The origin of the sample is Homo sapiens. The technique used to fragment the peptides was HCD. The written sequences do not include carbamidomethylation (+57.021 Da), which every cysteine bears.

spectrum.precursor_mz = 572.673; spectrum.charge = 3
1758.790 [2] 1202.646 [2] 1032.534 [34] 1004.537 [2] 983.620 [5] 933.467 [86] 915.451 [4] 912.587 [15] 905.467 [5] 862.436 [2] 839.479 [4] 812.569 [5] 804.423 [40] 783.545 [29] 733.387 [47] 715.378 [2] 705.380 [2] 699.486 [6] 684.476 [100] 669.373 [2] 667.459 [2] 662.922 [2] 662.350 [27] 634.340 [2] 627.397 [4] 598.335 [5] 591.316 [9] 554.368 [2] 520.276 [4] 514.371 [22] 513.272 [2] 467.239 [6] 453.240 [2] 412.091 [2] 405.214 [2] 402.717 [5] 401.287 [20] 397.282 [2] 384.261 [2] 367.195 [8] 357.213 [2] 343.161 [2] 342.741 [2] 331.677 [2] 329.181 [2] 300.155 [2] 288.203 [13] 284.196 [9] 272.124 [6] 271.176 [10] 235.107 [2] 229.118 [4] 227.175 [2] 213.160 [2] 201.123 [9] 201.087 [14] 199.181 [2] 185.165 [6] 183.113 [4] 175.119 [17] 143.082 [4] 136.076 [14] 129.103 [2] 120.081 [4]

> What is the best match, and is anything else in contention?
KEVYAAAAEVLGLILR, 99%

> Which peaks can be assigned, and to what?
684.476: y6
933.467: b9
733.387: b7
804.423: b8
1032.534: b10
783.545: y7
662.350: b6
514.371: y4
401.287: y3
175.119: y1
912.587: y8
136.076: imm Y
201.087: internal AE
288.203: y2
271.176: y2-NH3
284.196: internal LGL
591.316: b5
201.123: internal EV-CO
367.195: b7^2
185.165: internal VL-CO
272.124: internal AAE
467.239: b9^2
905.467: a9
983.620: y9
402.717: b8^2
143.082: internal AA
520.276: b4
229.118: internal EV
915.451: b9-H2O
384.261: y3-NH3
1202.646: b12
300.155: internal AEV
715.378: b7-H2O
405.214: internal VYAA
235.107: internal YA
213.160: internal VL
342.741: y6^2
397.282: internal LGLI
554.368: y5-NH3
331.677: b6^2
227.175: internal LI
343.161: internal AAAE
1004.537: a10
357.213: b3
199.181: internal LI-CO